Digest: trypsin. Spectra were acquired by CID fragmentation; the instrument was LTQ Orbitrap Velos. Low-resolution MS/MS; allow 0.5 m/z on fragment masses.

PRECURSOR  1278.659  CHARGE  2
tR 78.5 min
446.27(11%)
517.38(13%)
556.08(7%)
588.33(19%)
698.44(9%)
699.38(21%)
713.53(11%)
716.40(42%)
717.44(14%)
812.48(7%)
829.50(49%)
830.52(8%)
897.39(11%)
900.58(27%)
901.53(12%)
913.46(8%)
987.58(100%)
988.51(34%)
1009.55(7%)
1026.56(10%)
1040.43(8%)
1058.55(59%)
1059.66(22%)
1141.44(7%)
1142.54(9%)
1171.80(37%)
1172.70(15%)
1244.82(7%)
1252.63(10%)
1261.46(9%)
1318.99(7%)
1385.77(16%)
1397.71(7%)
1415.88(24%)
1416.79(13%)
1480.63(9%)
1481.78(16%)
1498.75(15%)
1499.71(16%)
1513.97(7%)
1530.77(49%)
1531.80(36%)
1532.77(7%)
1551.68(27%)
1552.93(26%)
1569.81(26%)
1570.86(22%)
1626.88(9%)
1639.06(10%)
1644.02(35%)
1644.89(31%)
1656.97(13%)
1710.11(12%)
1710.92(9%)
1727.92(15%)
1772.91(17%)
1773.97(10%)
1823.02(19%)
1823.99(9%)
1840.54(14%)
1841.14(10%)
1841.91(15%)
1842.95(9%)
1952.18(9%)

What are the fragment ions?
446.27 y4; 517.38 y5; 588.33 y6; 698.44 y7-H2O; 699.38 y7-NH3 or y14-H2O++; 716.40 y7; 717.44 y7 isotope; 812.48 y8-NH3; 829.50 y8; 830.52 y8 isotope; 900.58 y9; 901.53 y9 isotope; 913.46 b8; 987.58 y10; 988.51 y10 isotope; 1009.55 b9-NH3; 1026.56 b9; 1058.55 y11; 1059.66 y11 isotope; 1171.80 y12 or y22++; 1252.63 b11-H2O; 1385.77 b12; 1397.71 y14-H2O; 1415.88 y14; 1416.79 y14 isotope; 1481.78 b13-NH3; 1498.75 b13; 1499.71 b13 isotope; 1530.77 y15; 1531.80 y15 isotope; 1569.81 b14; 1570.86 b14 isotope; 1626.88 y16-NH3; 1644.02 y16; 1644.89 y16 isotope; 1656.97 b15; 1727.92 b16; 1772.91 y17; 1773.97 y17 isotope; 1823.02 b17-H2O; 1823.99 b17-H2O isotope

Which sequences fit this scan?
TIVEVNQEIDEDLASAIQAAGIEK
Conf.: near certain, 99%